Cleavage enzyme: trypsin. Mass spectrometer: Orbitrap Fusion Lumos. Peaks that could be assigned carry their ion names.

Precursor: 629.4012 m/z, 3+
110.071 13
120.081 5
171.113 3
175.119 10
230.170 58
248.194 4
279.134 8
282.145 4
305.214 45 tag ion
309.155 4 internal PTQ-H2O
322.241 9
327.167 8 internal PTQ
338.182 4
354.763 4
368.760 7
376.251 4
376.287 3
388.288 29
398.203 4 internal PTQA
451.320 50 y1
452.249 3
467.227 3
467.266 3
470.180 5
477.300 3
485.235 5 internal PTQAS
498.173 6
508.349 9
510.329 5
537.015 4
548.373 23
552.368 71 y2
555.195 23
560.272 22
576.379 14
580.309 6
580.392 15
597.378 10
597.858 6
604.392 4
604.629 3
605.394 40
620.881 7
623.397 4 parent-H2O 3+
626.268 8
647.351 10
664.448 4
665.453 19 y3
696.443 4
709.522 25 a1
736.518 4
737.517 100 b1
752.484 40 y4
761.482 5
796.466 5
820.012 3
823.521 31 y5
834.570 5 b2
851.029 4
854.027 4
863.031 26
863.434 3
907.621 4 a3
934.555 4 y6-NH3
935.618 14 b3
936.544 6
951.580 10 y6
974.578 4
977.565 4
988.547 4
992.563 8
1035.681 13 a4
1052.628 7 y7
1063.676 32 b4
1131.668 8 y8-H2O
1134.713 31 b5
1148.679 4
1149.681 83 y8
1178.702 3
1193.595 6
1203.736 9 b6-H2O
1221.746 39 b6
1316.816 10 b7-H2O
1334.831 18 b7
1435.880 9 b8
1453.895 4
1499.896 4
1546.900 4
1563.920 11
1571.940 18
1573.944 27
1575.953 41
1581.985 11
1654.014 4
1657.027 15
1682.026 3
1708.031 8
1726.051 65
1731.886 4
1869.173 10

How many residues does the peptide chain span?
Residues: 9.

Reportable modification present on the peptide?
Yes, list a TMTpro tag on the N-terminus, a TMTpro tag on K1 and a TMTpro tag on K9.

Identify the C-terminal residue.
K, that is, lysine.

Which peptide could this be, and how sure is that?
(tmtpro)-K(tmtpro)PTQASITK(tmtpro)
Match confidence: near certain, 99%

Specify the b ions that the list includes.
b1, b2, b3, b4, b5, b6, b7 and b8.

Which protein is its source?
Syntaxin-binding protein 6 (Stxbp6, Q8R3T5), residues 56 to 64.

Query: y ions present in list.
y1, y2, y3, y4, y5, y6, y7 and y8.

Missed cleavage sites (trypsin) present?
Missed sites: 0.